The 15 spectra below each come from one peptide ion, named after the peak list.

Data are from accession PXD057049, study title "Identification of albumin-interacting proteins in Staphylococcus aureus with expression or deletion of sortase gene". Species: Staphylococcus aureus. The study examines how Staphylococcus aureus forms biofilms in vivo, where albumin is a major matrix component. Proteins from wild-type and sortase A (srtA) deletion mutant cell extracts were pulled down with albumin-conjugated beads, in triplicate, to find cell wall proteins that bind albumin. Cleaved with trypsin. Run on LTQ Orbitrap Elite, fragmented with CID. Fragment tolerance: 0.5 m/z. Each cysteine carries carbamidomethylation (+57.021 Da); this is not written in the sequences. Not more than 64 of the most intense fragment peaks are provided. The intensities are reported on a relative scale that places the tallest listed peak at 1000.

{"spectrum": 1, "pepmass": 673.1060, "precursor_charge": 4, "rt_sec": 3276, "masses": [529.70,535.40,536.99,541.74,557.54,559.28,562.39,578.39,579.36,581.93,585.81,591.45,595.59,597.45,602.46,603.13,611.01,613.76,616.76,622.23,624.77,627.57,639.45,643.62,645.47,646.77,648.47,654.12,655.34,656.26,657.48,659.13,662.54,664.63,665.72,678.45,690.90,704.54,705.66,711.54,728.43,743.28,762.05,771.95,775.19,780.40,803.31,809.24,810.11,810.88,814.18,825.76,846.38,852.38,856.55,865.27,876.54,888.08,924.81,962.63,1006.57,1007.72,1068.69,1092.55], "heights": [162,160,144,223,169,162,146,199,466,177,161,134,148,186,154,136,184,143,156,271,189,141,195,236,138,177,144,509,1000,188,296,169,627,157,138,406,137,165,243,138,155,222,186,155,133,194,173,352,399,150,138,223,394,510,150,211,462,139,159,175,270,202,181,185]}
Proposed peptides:
1. HKPKATEEQLKTVMENFVAFVDK, 90%
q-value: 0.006
Protein's organism: Bos taurus
Annotation: 579.36 y5 | 678.45 y6 | 1068.69 y9 | 809.24 y21^3 | 1006.57 b17^2 | 810.11 b21^3 | 562.39 b5 or y5-17

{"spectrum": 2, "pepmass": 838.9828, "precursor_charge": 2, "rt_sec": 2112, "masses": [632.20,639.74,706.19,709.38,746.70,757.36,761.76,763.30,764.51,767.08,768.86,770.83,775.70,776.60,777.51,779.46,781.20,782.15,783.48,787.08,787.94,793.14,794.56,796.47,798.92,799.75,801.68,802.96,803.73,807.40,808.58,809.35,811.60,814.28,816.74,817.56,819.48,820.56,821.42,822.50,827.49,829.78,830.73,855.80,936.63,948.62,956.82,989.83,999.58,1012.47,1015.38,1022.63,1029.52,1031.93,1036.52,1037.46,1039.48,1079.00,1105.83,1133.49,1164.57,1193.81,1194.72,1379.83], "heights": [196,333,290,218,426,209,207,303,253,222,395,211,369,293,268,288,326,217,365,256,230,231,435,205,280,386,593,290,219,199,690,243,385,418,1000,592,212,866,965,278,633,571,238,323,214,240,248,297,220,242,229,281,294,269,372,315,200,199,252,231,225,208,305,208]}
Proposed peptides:
1. AILSVSNKTGIVEFAK, 90%
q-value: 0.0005
Protein's organism: Staphylococcus aureus
Annotation: 763.30 y7 | 1193.81 y11 | 1379.83 y13 | 796.47 b8-17 | 829.78 p-18^2

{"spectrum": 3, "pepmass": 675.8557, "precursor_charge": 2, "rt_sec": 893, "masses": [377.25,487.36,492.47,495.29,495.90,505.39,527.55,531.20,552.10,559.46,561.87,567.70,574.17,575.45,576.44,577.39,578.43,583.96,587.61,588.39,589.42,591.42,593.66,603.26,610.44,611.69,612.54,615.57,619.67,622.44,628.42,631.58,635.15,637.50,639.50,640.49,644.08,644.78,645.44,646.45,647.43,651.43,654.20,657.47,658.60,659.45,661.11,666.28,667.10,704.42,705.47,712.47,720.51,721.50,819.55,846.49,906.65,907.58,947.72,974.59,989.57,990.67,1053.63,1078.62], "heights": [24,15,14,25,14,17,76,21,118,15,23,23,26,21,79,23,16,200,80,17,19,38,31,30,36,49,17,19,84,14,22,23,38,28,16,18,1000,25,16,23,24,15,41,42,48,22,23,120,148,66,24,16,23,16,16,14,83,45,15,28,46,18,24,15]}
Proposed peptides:
1. IAIM(+15.99)SDKAQTTR, 99%
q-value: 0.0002
Protein's organism: Staphylococcus aureus
Annotation: 377.25 y3 | 576.44 y5 | 704.42 y6 | 906.65 y8 | 1053.63 y9 | 583.96 y10^2 | 619.67 y11^2 | 647.43 b6 | 974.59 b9 | 667.10 p-18^2 | 577.39 y5 13C | 705.47 y6 13C | 907.58 y8 13C

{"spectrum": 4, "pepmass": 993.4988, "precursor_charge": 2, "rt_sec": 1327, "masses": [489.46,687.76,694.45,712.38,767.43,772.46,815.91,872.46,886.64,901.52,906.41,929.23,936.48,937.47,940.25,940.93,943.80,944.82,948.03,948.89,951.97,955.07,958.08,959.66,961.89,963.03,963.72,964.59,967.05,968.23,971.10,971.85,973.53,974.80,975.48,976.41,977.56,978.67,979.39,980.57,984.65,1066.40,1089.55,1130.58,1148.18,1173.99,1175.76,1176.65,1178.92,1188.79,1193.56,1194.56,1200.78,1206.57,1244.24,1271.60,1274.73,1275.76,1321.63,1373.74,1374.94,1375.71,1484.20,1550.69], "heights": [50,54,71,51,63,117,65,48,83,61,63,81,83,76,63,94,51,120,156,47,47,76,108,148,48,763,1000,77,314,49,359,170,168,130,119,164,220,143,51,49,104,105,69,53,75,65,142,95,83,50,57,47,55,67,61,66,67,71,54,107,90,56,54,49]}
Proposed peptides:
1. GQEGAGIVVSDQNELKGER, 90%
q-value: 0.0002
Protein's organism: Staphylococcus aureus
Annotation: 489.46 y4 | 973.53 y8 | 1175.76 y10 | 1274.73 y11 | 1373.74 y12 | 772.46 y14^2 | 712.38 b8 | 694.45 b8-18 | 984.65 p-18^2 | 1176.65 y10 13C

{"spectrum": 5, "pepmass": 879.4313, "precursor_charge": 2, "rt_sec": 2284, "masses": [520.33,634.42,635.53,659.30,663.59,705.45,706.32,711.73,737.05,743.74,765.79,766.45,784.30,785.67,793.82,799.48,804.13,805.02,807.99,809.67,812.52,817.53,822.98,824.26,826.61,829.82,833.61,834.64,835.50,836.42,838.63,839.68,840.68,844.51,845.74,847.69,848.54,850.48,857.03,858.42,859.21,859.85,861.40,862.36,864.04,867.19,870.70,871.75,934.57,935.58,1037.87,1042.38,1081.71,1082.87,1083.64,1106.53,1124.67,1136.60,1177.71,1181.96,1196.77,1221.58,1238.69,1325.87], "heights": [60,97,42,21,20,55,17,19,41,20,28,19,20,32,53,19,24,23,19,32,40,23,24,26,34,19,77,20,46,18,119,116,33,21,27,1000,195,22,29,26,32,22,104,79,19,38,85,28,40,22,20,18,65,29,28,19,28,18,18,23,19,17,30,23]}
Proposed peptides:
1. ATLM(+15.99)EDFTKANPFTR, 99%
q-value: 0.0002
Protein's organism: Staphylococcus aureus
Annotation: 520.33 y4 | 634.42 y5 | 705.45 y6 | 833.61 y7 | 934.57 y8 | 1081.71 y9 | 1325.87 y11 | 737.05 y12^2 | 1124.67 b10 | 1238.69 b11 | 659.30 b6-18 | 870.70 p-18^2 | 635.53 y5 13C | 706.32 y6 13C | 834.64 y7 13C | 935.58 y8 13C | 1082.87 y9 13C

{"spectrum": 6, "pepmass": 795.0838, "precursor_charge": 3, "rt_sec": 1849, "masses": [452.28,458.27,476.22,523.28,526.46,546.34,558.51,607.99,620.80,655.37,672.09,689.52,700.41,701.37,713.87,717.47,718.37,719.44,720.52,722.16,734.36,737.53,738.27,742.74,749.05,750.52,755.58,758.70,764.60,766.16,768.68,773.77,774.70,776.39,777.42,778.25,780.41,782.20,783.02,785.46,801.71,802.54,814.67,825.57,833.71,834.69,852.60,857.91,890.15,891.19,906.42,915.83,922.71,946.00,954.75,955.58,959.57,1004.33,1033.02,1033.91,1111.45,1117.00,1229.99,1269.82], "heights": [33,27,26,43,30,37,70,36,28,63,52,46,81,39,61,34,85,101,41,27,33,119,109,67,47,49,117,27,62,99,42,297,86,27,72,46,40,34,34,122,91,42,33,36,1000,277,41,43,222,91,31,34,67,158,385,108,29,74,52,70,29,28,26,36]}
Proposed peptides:
1. GDM(+15.99)GVEIPPEKVPM(+15.99)VQKDLIR, 90%
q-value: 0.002
Protein's organism: Staphylococcus aureus
Annotation: 607.99 y10^2 | 672.09 y11^2 | 833.71 y14^2 | 890.15 y15^2 | 954.75 y16^2 | 476.22 b5 | 718.37 b7 | 755.58 y6-17 | 458.27 b5-18 | 700.41 b7-18 | 946.00 y16-17^2 or y16-18^2 | 701.37 b7-18 13C

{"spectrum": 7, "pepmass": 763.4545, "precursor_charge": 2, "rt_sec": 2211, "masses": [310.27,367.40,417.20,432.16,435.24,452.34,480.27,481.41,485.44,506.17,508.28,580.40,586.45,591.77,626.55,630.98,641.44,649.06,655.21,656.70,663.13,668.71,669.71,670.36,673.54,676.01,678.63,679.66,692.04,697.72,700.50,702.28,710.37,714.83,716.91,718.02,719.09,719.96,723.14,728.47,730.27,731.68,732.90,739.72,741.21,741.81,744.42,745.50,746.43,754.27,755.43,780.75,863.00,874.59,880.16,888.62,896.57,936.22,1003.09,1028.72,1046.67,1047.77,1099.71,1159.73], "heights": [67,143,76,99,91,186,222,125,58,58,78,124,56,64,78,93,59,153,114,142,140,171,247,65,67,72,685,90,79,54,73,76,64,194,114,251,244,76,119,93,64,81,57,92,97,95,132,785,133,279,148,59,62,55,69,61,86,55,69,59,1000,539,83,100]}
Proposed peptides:
1. GLPVIPEAYTPKLK, 90%
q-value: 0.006
Protein's organism: Staphylococcus aureus
Annotation: 485.44 y4 | 586.45 y5 | 1046.67 y9 | 1159.73 y10 | 580.40 y10^2 | 678.63 y12^2 | 367.40 b4 | 480.27 b5 | 1028.72 y9-18 | 452.34 a5 | 1047.77 y9 13C

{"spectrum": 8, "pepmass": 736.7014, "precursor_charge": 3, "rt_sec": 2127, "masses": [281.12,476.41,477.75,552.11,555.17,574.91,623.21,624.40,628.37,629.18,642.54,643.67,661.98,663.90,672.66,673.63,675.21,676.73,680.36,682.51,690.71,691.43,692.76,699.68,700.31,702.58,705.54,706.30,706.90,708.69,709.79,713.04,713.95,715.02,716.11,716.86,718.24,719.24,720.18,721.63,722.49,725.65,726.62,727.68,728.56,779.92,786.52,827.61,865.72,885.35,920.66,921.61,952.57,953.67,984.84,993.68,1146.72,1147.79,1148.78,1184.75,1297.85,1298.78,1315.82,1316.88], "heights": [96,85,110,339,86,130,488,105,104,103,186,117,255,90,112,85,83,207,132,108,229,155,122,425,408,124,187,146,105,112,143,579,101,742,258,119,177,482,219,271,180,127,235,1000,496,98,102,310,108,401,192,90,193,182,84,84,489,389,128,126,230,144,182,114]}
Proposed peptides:
1. (-17.03)-QLTNDSDNRTKSEIFSLTR, 90%
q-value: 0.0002
Protein's organism: Staphylococcus aureus
Annotation: 476.41 y4 | 623.21 y5 | 865.72 y7 | 952.57 y8 | 726.62 y12^2 | 827.61 y14^2 | 552.11 y14^3 | 885.35 y15^2 | 555.17 b5 | 672.66 b12^2 | 624.40 y5 13C

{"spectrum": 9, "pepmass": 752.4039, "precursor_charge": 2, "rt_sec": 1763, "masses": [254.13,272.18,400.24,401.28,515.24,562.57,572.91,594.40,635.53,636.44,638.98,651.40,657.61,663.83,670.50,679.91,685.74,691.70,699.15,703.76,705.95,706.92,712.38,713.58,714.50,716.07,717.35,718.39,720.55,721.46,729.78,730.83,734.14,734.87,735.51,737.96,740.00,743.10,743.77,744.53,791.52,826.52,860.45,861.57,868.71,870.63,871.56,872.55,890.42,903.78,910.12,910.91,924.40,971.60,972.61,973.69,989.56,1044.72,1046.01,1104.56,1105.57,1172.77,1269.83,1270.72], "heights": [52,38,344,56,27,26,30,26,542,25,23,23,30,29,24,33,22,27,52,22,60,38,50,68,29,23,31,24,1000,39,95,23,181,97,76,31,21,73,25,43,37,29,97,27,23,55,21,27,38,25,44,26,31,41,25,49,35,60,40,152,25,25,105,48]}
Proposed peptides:
1. SM(+15.99)PQALFVVDPRK, 99%
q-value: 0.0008
Protein's organism: Staphylococcus aureus
Annotation: 400.24 y3 | 515.24 y4 | 713.58 y6 | 860.45 y7 | 973.69 y8 | 1044.72 y9 | 1172.77 y10 | 1269.83 y11 | 635.53 y11^2 | 791.52 b7 | 890.42 b8 | 989.56 b9 | 1104.56 b10 | 872.55 b8-18 | 971.60 b9-18 | 401.28 y3 13C | 714.50 y6 13C | 861.57 y7 13C | 1105.57 b10 13C | 1270.72 y11 13C

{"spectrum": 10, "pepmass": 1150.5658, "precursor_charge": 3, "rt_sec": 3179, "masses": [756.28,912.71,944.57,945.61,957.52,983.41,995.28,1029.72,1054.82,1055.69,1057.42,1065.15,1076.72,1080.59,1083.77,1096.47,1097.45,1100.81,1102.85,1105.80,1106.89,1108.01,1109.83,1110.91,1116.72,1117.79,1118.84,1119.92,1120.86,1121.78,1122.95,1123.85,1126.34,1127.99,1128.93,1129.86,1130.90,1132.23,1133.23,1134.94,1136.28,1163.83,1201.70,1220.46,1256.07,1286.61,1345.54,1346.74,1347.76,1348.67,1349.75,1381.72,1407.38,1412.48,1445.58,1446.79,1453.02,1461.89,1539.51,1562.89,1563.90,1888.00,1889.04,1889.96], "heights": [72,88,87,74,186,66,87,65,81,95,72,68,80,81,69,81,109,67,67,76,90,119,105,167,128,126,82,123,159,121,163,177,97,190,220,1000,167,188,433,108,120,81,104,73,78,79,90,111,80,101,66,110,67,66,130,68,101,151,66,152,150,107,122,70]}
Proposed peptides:
1. RSENGVISNPFFLTPEESVYEAEALM(+15.99)GKYR, 90%
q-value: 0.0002
Protein's organism: Staphylococcus aureus
Annotation: 1346.74 y11 | 1888.00 y16 | 944.57 y16^2 | 995.28 y17^2 | 1539.51 y27^2 | 957.52 b9 | 1201.70 b11 | 1348.67 b12 | 1461.89 b13 | 1562.89 b14 | 1381.72 b25-18^2 | 1349.75 b12 13C | 1563.90 b14 13C | 1889.04 y16 13C

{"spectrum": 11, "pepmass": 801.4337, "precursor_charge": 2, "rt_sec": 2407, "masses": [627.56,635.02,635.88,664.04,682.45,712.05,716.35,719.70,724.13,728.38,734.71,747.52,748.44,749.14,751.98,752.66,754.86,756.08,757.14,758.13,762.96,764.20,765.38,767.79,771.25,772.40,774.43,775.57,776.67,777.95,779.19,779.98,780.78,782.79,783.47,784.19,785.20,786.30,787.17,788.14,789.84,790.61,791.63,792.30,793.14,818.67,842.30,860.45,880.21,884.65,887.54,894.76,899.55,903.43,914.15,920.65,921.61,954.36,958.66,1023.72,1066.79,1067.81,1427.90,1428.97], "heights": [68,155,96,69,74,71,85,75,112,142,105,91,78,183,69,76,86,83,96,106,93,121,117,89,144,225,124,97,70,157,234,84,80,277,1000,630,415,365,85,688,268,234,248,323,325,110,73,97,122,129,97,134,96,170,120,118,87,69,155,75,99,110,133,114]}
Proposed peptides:
1. FWGKYLYEIARR, 99%
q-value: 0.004
Protein's organism: Bos taurus
Annotation: 920.65 y7 | 635.02 y10^2 | 682.45 b5 | 958.66 b7 | 1427.90 b11 | 792.30 p-18^2 | 921.61 y7 13C | 1428.97 b11 13C

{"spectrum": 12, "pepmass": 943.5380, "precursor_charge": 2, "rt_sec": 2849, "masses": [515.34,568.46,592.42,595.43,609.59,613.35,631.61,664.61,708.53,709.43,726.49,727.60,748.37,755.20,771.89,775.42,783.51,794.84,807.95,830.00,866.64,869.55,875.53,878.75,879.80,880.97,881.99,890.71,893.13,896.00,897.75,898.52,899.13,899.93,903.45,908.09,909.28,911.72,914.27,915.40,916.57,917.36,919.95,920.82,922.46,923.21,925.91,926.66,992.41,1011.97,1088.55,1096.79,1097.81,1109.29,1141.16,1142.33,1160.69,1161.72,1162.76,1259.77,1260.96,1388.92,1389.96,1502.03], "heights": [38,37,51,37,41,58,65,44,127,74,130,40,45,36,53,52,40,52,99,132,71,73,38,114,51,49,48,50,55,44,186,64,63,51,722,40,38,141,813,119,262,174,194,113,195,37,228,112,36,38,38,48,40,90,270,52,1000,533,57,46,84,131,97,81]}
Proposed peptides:
1. LIGTIEVPM(+15.99)TLAIVGGGTK, 90%
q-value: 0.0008
Annotation: 916.57 y10 | 1160.69 y12 | 1259.77 y13 | 1388.92 y14 | 1502.03 y15 | 726.49 b7 | 613.35 y7-18 | 708.53 b7-18 | 727.60 b7 13C | 1161.72 y12 13C | 1389.96 y14 13C

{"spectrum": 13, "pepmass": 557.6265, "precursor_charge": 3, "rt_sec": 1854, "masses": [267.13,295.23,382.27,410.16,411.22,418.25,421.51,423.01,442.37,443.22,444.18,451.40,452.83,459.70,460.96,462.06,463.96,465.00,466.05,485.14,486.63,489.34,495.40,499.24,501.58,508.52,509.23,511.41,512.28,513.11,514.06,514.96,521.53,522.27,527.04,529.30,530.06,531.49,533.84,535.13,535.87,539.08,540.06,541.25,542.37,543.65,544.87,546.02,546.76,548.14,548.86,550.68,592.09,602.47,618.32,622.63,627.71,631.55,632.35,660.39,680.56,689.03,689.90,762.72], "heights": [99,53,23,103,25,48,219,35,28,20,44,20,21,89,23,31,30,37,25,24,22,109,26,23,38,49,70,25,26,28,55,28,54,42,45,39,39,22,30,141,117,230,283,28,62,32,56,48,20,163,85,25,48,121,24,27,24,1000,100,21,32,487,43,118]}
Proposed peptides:
1. FFDPKRYDLASVGR, 90%
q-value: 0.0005
Protein's organism: Staphylococcus aureus
Annotation: 418.25 y4 | 489.34 y5 | 602.47 y6 | 631.55 y11^2 | 421.51 y11^3 | 689.03 y12^2 | 459.70 y12^3 | 762.72 y13^2 | 295.23 b2 | 410.16 b3 | 535.13 b8^2 | 267.13 a2 | 411.22 b3 13C

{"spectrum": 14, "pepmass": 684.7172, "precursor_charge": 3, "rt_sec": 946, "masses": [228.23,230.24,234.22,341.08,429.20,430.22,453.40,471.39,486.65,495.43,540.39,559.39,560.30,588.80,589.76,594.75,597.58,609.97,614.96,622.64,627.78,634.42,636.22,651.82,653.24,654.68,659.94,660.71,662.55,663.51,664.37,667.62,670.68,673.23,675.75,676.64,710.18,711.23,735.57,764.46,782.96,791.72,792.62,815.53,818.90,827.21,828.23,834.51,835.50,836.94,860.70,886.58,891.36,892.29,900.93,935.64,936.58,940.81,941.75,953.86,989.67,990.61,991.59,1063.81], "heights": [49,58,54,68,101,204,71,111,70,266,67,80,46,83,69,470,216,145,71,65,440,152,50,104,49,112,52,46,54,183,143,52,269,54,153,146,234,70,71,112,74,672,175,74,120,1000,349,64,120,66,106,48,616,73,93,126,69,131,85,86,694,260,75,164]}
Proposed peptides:
1. TAVKAYTVTKPQTTQTVSK, 99%
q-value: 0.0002
Annotation: 234.22 y2 | 663.51 y6 | 764.46 y7 | 989.67 y9 | 495.43 y9^2 | 559.39 y10^2 | 609.97 y11^2 | 710.18 y13^2 | 791.72 y14^2 | 827.21 y15^2 | 891.36 y16^2 | 594.75 y16^3 | 940.81 y17^2 | 627.78 y17^3 | 471.39 b5 | 634.42 b6 | 735.57 b7 | 834.51 b8 | 935.64 b9 | 1063.81 b10 | 860.70 b16^2 | 953.86 b18^2 | 453.40 b5-18 | 936.58 b9 13C | 990.61 y9 13C

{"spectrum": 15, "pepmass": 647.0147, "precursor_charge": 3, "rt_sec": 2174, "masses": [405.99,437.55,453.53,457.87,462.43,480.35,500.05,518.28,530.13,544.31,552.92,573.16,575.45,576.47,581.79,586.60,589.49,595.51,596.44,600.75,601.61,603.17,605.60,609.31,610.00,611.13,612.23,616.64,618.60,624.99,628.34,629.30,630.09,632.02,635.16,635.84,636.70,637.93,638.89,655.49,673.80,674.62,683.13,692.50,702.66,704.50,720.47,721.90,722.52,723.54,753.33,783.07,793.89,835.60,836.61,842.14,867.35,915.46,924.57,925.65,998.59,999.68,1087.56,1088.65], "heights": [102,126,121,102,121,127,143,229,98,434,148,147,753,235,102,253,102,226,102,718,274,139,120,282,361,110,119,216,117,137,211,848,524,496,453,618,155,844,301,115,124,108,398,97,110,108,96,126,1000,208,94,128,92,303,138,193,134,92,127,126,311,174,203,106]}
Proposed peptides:
1. QQQIDKSIYLFGTVNGK, 90%
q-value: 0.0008
Annotation: 518.28 y5 | 575.45 y6 | 722.52 y7 | 835.60 y8 | 998.59 y9 | 500.05 y9^2 | 842.14 y15^2 | 552.92 b9^2 | 683.13 b11^2 | 704.50 y7-18 | 480.35 b4-18 | 702.66 b12-18^2 | 576.47 y6 13C | 723.54 y7 13C | 836.61 y8 13C | 999.68 y9 13C